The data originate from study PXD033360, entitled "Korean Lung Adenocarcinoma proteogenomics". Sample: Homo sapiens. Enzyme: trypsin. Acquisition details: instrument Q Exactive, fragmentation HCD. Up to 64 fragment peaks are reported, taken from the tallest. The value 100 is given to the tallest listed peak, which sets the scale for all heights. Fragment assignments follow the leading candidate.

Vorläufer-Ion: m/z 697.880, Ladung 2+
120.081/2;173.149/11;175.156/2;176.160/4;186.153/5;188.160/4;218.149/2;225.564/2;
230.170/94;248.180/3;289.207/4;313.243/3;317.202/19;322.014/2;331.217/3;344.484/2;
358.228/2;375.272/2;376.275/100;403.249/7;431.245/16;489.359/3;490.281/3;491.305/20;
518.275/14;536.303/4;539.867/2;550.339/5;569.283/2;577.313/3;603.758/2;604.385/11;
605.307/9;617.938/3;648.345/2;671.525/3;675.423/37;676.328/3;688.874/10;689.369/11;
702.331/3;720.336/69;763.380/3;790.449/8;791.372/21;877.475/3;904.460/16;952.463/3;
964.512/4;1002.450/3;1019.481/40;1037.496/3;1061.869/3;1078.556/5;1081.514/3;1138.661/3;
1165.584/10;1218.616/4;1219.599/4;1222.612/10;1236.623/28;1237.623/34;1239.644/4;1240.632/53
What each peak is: 376.28 [y(1)], 230.17 [cleaved tag], 720.34 [b(5)], 1019.48 [b(8)], 675.42 [y(4)], 791.37 [b(6)], 491.31 [y(2)], 317.20 [b(1)], 904.46 [b(7)], 431.25 [b(2)], 518.28 [b(3)], 689.37 [prec-NH3 2+], 604.39 [y(3)], 688.87 [prec-H2O 2+], 605.31 [b(4)], 790.45 [y(5)], 403.25 [a(2)], 1078.56 [y(8)], 289.21 [a(1)], 964.51 [y(7)], 577.31 [a(4)], 877.48 [y(6)], 490.28 [a(3)], 1002.45 [b(8)-NH3], 763.38 [a(6)], 702.33 [b(5)-H2O]
Shortlist:
  [TMT6plex]-SNSSDALDK[TMT6plex] [very strong]
Cleavages seen: 8 of 8 | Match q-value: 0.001 | Precursor neutral mass: 1393.745 Da